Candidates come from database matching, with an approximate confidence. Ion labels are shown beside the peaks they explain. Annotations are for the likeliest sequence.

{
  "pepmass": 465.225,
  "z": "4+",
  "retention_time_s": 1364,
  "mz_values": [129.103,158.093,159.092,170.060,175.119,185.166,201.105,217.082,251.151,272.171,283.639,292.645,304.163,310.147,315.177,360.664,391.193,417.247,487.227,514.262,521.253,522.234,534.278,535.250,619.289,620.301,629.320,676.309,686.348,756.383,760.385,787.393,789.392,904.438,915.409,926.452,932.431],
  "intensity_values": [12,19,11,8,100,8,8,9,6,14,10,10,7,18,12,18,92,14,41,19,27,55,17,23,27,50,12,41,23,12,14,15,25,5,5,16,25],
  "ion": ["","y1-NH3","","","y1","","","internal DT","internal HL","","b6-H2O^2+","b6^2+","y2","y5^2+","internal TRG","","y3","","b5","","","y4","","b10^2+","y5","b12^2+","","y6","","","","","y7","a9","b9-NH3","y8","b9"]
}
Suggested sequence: GDTRGPPNHHLGPMSER
Match probability: 99%
Matched intensity: 72% | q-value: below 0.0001 | Protein match: pre-mRNA 3' end processing protein WDR33 (Wdr33, Q8K4P0) | Protein positions: 951-967 | Species: Mus musculus

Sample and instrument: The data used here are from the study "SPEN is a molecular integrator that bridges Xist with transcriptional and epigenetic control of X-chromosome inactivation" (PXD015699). The sample analysed here came from Mus musculus. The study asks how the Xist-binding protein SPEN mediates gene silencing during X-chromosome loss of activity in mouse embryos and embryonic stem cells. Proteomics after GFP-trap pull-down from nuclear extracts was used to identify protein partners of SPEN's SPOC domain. The sample was digested using trypsin. Acquisition: HCD on Q Exactive HF-X.